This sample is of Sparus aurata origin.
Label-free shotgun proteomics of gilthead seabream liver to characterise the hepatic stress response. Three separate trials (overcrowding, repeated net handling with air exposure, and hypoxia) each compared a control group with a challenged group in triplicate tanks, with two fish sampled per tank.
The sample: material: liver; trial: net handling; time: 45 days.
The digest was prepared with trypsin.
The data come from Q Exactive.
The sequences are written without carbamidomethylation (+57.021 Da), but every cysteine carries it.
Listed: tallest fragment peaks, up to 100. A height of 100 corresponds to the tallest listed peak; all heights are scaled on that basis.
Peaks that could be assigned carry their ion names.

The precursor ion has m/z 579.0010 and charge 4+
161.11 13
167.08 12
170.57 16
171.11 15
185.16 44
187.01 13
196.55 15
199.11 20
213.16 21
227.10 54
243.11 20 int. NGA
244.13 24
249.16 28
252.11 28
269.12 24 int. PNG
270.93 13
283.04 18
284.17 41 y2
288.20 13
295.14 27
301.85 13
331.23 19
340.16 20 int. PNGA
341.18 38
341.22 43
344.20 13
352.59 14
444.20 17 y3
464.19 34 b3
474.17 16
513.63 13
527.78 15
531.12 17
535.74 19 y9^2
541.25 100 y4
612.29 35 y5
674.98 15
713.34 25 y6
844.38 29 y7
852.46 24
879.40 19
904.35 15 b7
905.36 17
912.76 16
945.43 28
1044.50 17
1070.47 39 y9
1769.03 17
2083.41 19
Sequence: YYHNPDNPNGAPEMTAPCHK
Estimated probability: 90%
Other possibilities: nothing close
PTMs: only the fixed ones
Molecular formula: C99H141N29O32S2
Theoretical neutral mass: 2311.9739 Da
Matched intensity: 36%
Backbone bonds with an ion: 9 of 19
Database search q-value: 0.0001
Source protein: Alpha-2-macroglobulin bait region domain-containing protein (LOC115568978, A0A671UBV1)
Neutral mass: 2311.975 Da
Order taken from the database: Y1-H3, N4-N7, P8-A11, P12-E13, H19-K20